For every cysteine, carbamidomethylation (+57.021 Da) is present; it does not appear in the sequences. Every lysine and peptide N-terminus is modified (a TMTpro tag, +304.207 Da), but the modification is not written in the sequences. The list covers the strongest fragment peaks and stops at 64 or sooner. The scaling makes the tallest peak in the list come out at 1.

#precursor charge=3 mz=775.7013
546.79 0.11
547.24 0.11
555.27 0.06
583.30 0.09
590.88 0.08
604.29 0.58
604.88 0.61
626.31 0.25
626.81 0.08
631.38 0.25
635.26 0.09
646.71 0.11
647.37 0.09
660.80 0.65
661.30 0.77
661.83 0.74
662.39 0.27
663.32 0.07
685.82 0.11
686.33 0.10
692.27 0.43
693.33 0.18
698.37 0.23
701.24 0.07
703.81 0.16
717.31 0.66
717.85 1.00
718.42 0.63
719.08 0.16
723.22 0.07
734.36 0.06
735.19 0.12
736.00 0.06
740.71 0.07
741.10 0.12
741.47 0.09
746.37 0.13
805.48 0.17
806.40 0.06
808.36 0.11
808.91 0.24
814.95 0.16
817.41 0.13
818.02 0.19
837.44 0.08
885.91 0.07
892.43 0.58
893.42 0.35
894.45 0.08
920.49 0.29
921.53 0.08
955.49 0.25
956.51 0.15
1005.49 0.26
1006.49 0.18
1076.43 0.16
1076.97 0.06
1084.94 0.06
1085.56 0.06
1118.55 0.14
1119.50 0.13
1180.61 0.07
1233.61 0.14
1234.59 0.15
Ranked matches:
1. YDDAWHDLLLSGCANDR (98%)
Modified residues: only the fixed ones
Monoisotopic mass: 2324.0816 Da
Error: +0.2 ppm
Explained intensity: 43%
Bonds covered: 9 of 16
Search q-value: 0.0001
Protein: Transcriptional regulator, GntR family (KY5_7855, A0A291QN26)
Species: Streptomyces formicae
Observed mass: 2324.082 Da
Residues whose order the peaks leave open: Y1-D2, A4-W5, L10-S11, C13-R17
Ions assigned:
546.79 0.11 = b6 2+
547.24 0.11 = ?
555.27 0.06 = a2
583.30 0.09 = b2
590.88 0.08 = ?
604.29 0.58 = b7 2+
604.88 0.61 = ?
626.31 0.25 = ?
626.81 0.08 = ?
631.38 0.25 = ?
635.26 0.09 = y5
646.71 0.11 = ?
647.37 0.09 = ?
660.80 0.65 = ?
661.30 0.77 = b8 2+
661.83 0.74 = ?
662.39 0.27 = ?
663.32 0.07 = ?
685.82 0.11 = y12 2+
686.33 0.10 = ?
692.27 0.43 = y6
693.33 0.18 = y6 isotope
698.37 0.23 = b3
701.24 0.07 = ?
703.81 0.16 = ?
717.31 0.66 = ?
717.85 1.00 = b9 2+
718.42 0.63 = ?
719.08 0.16 = ?
723.22 0.07 = ?
734.36 0.06 = ?
735.19 0.12 = ?
736.00 0.06 = ?
740.71 0.07 = ?
741.10 0.12 = ?
741.47 0.09 = ?
746.37 0.13 = ?
805.48 0.17 = ?
806.40 0.06 = ?
808.36 0.11 = ?
808.91 0.24 = ?
814.95 0.16 = ?
817.41 0.13 = b11 2+
818.02 0.19 = ?
837.44 0.08 = ?
885.91 0.07 = ?
892.43 0.58 = y8
893.42 0.35 = y8 isotope
894.45 0.08 = ?
920.49 0.29 = ?
921.53 0.08 = ?
955.49 0.25 = b5
956.51 0.15 = b5 isotope
1005.49 0.26 = y9
1006.49 0.18 = y9 isotope
1076.43 0.16 = ?
1076.97 0.06 = ?
1084.94 0.06 = ?
1085.56 0.06 = ?
1118.55 0.14 = y10
1119.50 0.13 = y10 isotope
1180.61 0.07 = ?
1233.61 0.14 = y11
1234.59 0.15 = ?

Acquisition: Sample organism: Streptomyces formicae. The sample: material: whole-cell biomass; medium: SFM agar; time: 5 days growth. The enzyme used for digestion was trypsin. Data were collected with CID fragmentation on Orbitrap Eclipse. Fragments were measured at unit resolution, so match them within 0.5 m/z.